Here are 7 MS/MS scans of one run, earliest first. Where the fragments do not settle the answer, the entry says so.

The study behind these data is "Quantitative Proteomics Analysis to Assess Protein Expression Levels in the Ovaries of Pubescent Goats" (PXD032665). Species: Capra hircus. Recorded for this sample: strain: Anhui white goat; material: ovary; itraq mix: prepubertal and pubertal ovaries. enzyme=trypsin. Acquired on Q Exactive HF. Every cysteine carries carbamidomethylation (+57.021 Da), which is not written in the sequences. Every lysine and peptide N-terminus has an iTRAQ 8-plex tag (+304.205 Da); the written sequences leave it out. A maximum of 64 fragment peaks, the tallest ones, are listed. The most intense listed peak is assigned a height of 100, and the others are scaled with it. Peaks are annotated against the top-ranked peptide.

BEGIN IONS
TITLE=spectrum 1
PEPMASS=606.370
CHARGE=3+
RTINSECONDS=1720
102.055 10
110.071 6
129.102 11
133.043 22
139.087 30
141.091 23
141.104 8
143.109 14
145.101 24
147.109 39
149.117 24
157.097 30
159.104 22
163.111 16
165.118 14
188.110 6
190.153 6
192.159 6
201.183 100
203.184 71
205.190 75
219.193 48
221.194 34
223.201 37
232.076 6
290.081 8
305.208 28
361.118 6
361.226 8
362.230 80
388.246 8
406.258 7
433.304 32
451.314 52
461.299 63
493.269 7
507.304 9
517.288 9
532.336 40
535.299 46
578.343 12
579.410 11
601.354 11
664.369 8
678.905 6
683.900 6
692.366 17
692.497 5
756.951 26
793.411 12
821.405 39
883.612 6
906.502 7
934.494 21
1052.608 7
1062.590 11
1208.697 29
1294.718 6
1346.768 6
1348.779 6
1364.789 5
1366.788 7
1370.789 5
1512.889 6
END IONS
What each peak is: y1 +K = 451.314, y2 +K = 883.612, y6++ = 678.905, b1 +G = 362.230, b2 +V = 461.299, b3 +A = 532.336, b4 +C = 692.366, b5 +E = 821.405, b6 +I = 934.494, b7 +K = 1366.788, b7++ = 683.900, b7-H2O = 1348.779, a2 = 433.304, a4 = 664.369, a5 = 793.411, a6 = 906.502, ACE internal = 361.118, imm E = 102.055, imm C(cam) = 133.043, whole tag = 305.208
Leading candidate: GVACEIKK
Match confidence: 99%
Other contenders: none in contention
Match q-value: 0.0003

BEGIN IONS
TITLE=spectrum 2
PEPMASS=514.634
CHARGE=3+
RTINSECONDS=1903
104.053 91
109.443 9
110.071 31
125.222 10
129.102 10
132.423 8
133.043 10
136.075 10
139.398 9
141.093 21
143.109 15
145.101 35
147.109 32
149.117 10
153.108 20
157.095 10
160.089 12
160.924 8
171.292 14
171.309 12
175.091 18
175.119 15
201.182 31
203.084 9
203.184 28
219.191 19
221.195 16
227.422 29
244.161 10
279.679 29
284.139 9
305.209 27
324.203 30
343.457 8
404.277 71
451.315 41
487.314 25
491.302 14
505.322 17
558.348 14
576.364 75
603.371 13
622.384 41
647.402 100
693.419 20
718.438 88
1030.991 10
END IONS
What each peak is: y1 +K = 451.315, y3 +GN = 622.384, y4 +A = 693.419, b1 +V = 404.277, b2 +T = 505.322, b3 +A = 576.364, b4 +A = 647.402, b5 +A = 718.438, b2-H2O = 487.314, b3-H2O = 558.348, AM-CO internal = 175.091, AM internal = 203.084, imm M = 104.053, whole tag = 305.209
Leading candidate: VTAAAMAGNK
Match confidence: 99%
Other contenders: none in contention
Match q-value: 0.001

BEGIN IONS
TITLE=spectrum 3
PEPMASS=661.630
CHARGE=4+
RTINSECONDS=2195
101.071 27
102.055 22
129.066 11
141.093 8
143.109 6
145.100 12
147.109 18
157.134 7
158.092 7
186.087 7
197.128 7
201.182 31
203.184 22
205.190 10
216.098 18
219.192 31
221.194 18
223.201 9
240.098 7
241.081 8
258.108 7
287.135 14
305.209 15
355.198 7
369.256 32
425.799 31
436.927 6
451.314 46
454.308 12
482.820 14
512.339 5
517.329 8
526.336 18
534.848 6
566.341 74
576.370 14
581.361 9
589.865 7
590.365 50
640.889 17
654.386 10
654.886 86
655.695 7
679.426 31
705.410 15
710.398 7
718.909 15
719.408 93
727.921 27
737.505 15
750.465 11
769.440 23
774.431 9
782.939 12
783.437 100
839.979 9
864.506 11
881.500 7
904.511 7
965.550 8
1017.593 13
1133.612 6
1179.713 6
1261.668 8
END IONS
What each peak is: y1 +K = 451.314, y2 +D = 566.341, y3 +I = 679.426, y4 +A = 750.465, y5 +N = 864.506, y6 +T = 965.550, b1 +K = 737.505, b1++ = 369.256, b2++ +L = 425.799, b3++ +G = 454.308, b4++ +G = 482.820, b5++ +S = 526.336, b6 +Q = 1179.713, b6++ = 590.365, b7++ +E = 654.886, b8++ +E = 719.408, b9++ +Q = 783.437, b10++ +I = 839.979, b5-H2O++ = 517.329, b6-H2O++ = 581.361, b8-H2O++ = 710.398, b9-H2O++ = 774.431, b11-H2O++ = 881.500, NA-CO internal = 158.092, NA internal = 186.087, SQ internal = 216.098, QE-H2O internal = 240.098, QE internal = 258.108, TNA internal = 287.135, imm Q = 101.071, imm E = 102.055, whole tag = 305.209
Leading candidate: KLGGSQEEQITNAIDK
Match confidence: 99%
Other contenders: none in contention
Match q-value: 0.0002

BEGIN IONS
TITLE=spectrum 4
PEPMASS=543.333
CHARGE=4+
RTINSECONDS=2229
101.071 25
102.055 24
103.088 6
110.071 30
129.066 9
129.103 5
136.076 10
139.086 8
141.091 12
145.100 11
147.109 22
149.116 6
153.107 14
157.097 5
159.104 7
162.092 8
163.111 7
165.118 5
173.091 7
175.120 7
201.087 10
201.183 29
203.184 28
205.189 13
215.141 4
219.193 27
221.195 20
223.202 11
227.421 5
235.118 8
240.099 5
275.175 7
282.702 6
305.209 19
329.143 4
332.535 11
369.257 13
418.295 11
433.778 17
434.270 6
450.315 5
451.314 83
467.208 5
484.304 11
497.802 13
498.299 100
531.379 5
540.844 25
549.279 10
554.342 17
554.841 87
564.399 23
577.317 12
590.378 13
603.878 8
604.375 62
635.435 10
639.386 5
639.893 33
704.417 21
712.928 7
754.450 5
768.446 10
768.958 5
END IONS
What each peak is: y1 +K = 451.314, y2 +L = 564.399, y2++ = 282.702, y3 +A = 635.435, b1++ +K = 369.257, b2++ +E = 433.778, b3++ +E = 498.299, b4++ +L = 554.841, b5++ +V = 604.375, b6++ +A = 639.893, b7++ +E = 704.417, b8++ +Q = 768.446, AE-CO internal = 173.091, AE internal = 201.087, AEQ internal = 329.143, imm Q = 101.071, imm E = 102.055, whole tag = 305.209
Leading candidate: KEELVAEQALK
Match confidence: 50%
Other contenders: KEELVAEQAIK 50%

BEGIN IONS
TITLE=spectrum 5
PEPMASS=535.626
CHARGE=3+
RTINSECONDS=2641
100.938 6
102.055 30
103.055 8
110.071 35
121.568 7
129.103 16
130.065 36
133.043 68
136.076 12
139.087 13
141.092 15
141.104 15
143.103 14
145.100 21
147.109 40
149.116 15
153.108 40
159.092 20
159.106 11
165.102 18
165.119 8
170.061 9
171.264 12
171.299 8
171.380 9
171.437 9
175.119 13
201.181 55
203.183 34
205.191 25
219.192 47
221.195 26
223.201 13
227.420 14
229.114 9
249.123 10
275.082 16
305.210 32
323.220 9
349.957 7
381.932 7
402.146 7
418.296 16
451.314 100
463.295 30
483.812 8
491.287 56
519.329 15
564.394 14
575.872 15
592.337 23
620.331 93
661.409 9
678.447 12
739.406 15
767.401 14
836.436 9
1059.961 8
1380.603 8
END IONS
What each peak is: y1 +K = 451.314, y2 +L = 564.394, y3 +N = 678.447, b1 +W = 491.287, b2 +E = 620.331, b3 +F = 767.401, y3-NH3 = 661.409, a1 = 463.295, a2 = 592.337, a3 = 739.406, imm E = 102.055, imm C(cam) = 133.043, imm W = 159.092, whole tag = 305.210
Leading candidate: WEFCNLK
Match confidence: 98%
Other contenders: none in contention
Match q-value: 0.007; Taxon: Capra hircus

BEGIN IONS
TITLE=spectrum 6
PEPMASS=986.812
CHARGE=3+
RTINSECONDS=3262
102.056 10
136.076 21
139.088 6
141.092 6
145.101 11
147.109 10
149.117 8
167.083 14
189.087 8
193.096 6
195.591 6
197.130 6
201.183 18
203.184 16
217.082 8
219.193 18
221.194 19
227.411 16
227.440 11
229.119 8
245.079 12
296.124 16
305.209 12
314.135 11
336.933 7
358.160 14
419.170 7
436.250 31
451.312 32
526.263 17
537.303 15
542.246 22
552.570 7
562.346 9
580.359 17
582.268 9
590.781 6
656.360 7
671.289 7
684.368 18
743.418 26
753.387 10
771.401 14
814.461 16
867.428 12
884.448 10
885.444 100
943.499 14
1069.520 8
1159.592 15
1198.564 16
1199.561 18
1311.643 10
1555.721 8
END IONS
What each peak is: y1 +K = 451.312, y2 +E = 580.359, y3 +Y = 743.418, y4 +A = 814.461, y5 +E = 943.499, y7 +SE = 1159.592, b1 +M = 436.250, b2 +T = 537.303, b3 +F = 684.368, b4 +S = 771.401, b5 +N = 885.444, b7 +PS = 1069.520, b8 +E = 1198.564, b9 +L = 1311.643, b11 +DE = 1555.721, y2-H2O = 562.346, b4-H2O = 753.387, b5-H2O = 867.428, SE-CO internal = 189.087, SE internal = 217.082, LD internal = 229.119, PSE-H2O internal = 296.124, PSE internal = 314.135, ELD internal = 358.160, PSELD internal = 542.246, PSELDE internal = 671.289, imm E = 102.056, imm Y = 136.076, whole tag = 305.209, b8 isotope = 1199.561
Leading candidate: MTFSNPSELDELMSEEAYEK
Match confidence: 99%
Other contenders: none in contention
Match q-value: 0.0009

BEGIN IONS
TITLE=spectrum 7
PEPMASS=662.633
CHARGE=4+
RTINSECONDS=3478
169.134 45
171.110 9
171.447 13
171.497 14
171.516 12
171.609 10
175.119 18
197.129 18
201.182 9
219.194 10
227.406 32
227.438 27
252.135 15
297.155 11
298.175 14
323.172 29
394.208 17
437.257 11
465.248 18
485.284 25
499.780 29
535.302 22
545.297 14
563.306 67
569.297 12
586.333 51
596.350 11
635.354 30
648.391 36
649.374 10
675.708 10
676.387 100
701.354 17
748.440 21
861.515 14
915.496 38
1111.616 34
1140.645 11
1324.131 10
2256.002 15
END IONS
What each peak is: y1 +R = 175.119, y4 +PVN = 485.284, y5 +T = 586.333, y6 +D = 701.354, y8 +TL = 915.496, y10 +PV = 1111.616, b3 +NSG = 563.306, b4 +L = 676.387, b10 = 1140.645, y5-NH3 = 569.297, b3-H2O = 545.297, PV-CO internal = 169.134, PV internal = 197.129, PPG internal = 252.135, PGAA internal = 297.155, PVT internal = 298.175, PPGA internal = 323.172, PPGAA internal = 394.208, PPGAAA internal = 465.248
Leading candidate: NSGLPPGAAAVALLPVTLDTPVNR
Match confidence: 90%
Other contenders: none in contention
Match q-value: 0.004; Taxon: Capra hircus